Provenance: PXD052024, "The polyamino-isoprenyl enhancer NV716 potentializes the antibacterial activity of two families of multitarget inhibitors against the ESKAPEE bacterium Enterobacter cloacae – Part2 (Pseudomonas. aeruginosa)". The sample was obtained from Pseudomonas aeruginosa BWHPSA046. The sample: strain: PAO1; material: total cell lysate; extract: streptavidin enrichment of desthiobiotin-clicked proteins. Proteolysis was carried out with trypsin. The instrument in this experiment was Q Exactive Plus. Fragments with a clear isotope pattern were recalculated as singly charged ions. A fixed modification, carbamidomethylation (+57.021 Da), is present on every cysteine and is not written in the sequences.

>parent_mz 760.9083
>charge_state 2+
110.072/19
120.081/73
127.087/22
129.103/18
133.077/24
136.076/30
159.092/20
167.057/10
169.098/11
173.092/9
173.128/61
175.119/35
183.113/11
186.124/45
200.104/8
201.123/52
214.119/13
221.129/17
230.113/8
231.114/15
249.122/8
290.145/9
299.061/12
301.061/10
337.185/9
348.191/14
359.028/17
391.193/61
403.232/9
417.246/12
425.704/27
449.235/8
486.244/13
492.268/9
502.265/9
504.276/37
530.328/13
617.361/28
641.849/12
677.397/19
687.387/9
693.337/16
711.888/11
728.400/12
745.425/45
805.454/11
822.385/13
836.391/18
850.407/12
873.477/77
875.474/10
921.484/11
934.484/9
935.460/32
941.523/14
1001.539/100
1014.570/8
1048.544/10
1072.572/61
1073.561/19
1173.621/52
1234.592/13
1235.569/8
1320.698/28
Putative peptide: SLFTAQQQLITDR
Probability correct: 99%
PTMs: none
Molecular formula: C66H109N19O22
Calculated monoisotopic mass: 1519.7995 Da
Mass error: +1.7 ppm
Matched intensity: 58%
Bonds covered: 11 of 12
Source protein: Outer membrane protein OprM (oprM, Q51487)
Location: 437-449
Neutral mass: 1519.802 Da
Order taken from the database: S1-L2
Fragment ions: 120.081 [immonium F], 173.092 [int(TA)], 173.128 [a2], 175.119 [y1], 183.113 [b2-18], 200.104 [int(AQ)], 201.123 [b2], 221.129 [int(FT-28)], 231.114 [int(FT-18)], 249.122 [int(FT)], 290.145 [y2], 348.191 [b3], 391.193 [y3], 449.235 [b4], 492.268 [y8-18(2+)], 502.265 [b5-18], 504.276 [y4], 617.361 [y5], 728.400 [y6-17], 745.425 [y6], 873.477 [y7], 1001.539 [y8], 1072.572 [y9], 1173.621 [y10], 1320.698 [y11]